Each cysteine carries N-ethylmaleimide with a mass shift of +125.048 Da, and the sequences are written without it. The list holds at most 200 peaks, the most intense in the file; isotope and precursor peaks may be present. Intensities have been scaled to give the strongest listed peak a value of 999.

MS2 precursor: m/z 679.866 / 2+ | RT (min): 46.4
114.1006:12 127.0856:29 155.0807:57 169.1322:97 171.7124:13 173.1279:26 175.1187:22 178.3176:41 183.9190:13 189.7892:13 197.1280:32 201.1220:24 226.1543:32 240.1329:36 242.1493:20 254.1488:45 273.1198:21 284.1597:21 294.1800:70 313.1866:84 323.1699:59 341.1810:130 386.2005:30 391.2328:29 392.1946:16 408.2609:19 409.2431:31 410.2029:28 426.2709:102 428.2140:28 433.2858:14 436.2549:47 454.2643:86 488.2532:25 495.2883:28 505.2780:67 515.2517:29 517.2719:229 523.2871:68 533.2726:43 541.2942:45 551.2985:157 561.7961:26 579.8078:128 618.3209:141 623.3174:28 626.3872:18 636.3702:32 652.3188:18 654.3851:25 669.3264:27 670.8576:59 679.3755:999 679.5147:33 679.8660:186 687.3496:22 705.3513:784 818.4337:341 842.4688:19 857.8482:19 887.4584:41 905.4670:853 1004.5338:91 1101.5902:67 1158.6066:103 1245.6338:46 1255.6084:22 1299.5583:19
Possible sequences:
1) LSGPVSISTPSASR (confidence 99%)
Modified residues: none | Theoretical neutral mass: 1357.7201 Da | Residues the ladder does not order: P10-S13
Annotated peaks: {"127.0856": "internal GP-CO", "155.0807": "internal GP", "169.1322": "internal PV-CO", "173.1279": "a2", "175.1187": "y1", "197.1280": "internal PV", "201.1220": "b2", "240.1329": "b3-H2O", "254.1488": "internal GPV", "284.1597": "internal PVS", "341.1810": "internal SGPV", "426.2709": "a5", "436.2549": "b5-H2O", "454.2643": "b5", "517.2719": "y5", "523.2871": "b6-H2O", "541.2942": "b6", "551.2985": "y11(2+)", "579.8078": "y12(2+)", "618.3209": "y6", "623.3174": "y13(2+)", "626.3872": "a7", "636.3702": "b7-H2O", "654.3851": "b7", "670.8576": "parent-H2O(2+)", "679.8660": "parent(2+)", "687.3496": "y7-H2O", "705.3513": "y7", "818.4337": "y8", "842.4688": "b9", "887.4584": "y9-H2O", "905.4670": "y9", "1004.5338": "y10", "1101.5902": "y11", "1158.6066": "y12", "1245.6338": "y13"}

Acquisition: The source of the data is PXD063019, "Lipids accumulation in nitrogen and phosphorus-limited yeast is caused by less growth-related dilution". The study's record names Yarrowia lipolytica and Rhodotorula toruloides. Conditions of this sample: strain: IFO0880; material: cells; method: label-free data-dependent acquisition, Orbitrap Fusion Lumos. Protein cleavage by trypsin. Fragmentation mode: HCD.